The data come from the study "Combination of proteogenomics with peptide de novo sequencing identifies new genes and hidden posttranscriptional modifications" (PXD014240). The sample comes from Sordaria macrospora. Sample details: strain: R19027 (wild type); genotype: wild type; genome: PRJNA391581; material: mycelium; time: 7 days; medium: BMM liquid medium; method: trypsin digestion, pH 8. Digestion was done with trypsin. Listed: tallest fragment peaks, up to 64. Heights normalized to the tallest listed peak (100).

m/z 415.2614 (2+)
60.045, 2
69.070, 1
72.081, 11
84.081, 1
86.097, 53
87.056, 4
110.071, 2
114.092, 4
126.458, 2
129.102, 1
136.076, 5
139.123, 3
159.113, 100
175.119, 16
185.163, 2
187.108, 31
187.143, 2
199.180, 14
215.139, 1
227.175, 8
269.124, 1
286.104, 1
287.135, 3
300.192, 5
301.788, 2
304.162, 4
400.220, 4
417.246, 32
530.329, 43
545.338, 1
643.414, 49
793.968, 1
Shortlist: {"SVLLIER": "more likely than not", "SVILLER": "less likely"}
Leucine and isoleucine cannot be told apart here.
Annotated peaks (top candidate): 159.11 = a2, 86.10 = immonium L/I, 643.41 = y5, 530.33 = y4, 417.25 = y3, 187.11 = b2, 175.12 = y1, 199.18 = internal LL-28, 72.08 = immonium V, 227.18 = internal LL, 300.19 = b3, 304.16 = y2, 400.22 = y3-17, 287.14 = y2-17, 60.05 = a1